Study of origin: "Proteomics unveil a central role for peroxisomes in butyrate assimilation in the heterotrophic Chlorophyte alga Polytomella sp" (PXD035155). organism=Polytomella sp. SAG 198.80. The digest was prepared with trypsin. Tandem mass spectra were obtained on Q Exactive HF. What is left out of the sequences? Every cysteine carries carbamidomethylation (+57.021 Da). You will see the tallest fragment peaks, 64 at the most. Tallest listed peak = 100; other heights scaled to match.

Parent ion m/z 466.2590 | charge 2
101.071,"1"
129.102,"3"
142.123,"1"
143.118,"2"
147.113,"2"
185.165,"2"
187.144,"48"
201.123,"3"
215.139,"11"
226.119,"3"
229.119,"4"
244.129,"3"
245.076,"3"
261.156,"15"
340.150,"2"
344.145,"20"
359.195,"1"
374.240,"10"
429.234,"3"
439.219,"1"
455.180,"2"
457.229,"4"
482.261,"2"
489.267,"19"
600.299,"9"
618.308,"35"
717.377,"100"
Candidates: {"TLVEDLNK": 0.99}
Modified residues: none
Elemental formula: C40H70N10O15
Explained intensity: 94%
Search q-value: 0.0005
What each peak is:
101.071,"1" ?
129.102,"3" y1-18
142.123,"1" ?
143.118,"2" ?
147.113,"2" y1
185.165,"2" ?
187.144,"48" a2
201.123,"3" int(VE-28)
215.139,"11" b2
226.119,"3" ?
229.119,"4" int(VE)
244.129,"3" y2-17
245.076,"3" int(ED)
261.156,"15" y2
340.150,"2" ?
344.145,"20" int(VED)
359.195,"1" y6^2
374.240,"10" y3
429.234,"3" ?
439.219,"1" ?
455.180,"2" ?
457.229,"4" int(LVED)
482.261,"2" ?
489.267,"19" y4
600.299,"9" y5-18
618.308,"35" y5
717.377,"100" y6